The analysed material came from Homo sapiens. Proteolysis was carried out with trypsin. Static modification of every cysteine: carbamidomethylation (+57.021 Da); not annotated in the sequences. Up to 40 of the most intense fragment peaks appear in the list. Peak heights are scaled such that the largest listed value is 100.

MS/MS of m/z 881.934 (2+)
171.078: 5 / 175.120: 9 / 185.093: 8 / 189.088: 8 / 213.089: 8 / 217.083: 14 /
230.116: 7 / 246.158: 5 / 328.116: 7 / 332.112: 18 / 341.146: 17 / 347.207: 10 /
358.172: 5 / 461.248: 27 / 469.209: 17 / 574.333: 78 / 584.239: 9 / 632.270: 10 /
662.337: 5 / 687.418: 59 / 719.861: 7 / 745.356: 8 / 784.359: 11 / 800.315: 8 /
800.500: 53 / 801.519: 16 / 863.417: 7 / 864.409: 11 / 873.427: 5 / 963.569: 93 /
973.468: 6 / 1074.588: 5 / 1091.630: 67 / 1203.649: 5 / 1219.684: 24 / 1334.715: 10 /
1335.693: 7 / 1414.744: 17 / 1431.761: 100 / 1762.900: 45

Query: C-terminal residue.
Arginine, written R.

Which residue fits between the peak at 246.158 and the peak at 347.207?
The observed gap, 101.049, agrees with the residue mass of threonine (T), 101.048.

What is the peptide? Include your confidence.
SEDPDQQYLILNTAR 0.99

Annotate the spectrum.
y1 at 175.12 | internal DP-CO at 185.09 | a2 at 189.09 | internal DP at 213.09 | b2 at 217.08 | y2 at 246.16 | internal DPD at 328.12 | b3 at 332.11 | internal PDQ at 341.15 | y3 at 347.21 | y4 at 461.25 | internal PDQQ at 469.21 | y5 at 574.33 | internal PDQQY at 632.27 | y6 at 687.42 | internal PDQQYL at 745.36 | b7 at 800.32 | y7 at 800.50 | parent-NH3²⁺ at 873.43 | y8 at 963.57 | y9 at 1091.63 | y10 at 1219.68 | y11 at 1334.72 | y12-NH3 at 1414.74 | y12 at 1431.76